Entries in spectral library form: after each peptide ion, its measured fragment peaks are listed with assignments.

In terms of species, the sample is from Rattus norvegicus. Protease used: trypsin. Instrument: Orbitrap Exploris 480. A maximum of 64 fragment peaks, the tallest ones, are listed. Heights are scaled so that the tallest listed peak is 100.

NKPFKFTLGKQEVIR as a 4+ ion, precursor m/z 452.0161
(120.08 31) imm F
(129.10 100)
(134.99 3)
(136.08 3)
(139.09 3)
(143.12 3)
(147.11 3)
(155.96 2)
(172.07 2)
(175.12 16) y1
(178.05 4)
(184.11 12)
(186.12 11)
(187.14 11)
(198.12 6)
(201.12 3)
(209.09 26)
(210.03 12)
(215.14 3)
(217.13 15)
(221.13 7)
(226.12 13) b2-NH3
(226.33 3)
(229.12 2)
(236.14 3)
(242.00 32)
(243.15 3) b2
(245.13 7)
(249.12 3)
(262.15 2)
(276.17 6)
(288.20 7) y2
(364.73 4)
(373.22 9) KPF internal
(387.27 10) y3
(422.24 2)
(447.24 6)
(457.76 4)
(460.27 2)
(487.27 2) b4
(502.28 2)
(507.22 2)
(515.97 3)
(516.31 18) y4
(571.82 2)
(586.84 2) y10-H2O++
(596.35 7)
(615.34 2)
(620.31 5)
(629.40 3)
(644.37 24) y5
(654.36 5)
(772.47 8) y6
(829.49 34) y7
(919.54 2)
(942.57 16) y8
(1025.53 2)
(1043.62 4) y9
(1043.63 14)
(1190.69 14) y10
(1318.78 10) y11
(1465.86 7) y12
(1562.90 11) y13
(1700.99 2)
Confidence: 99%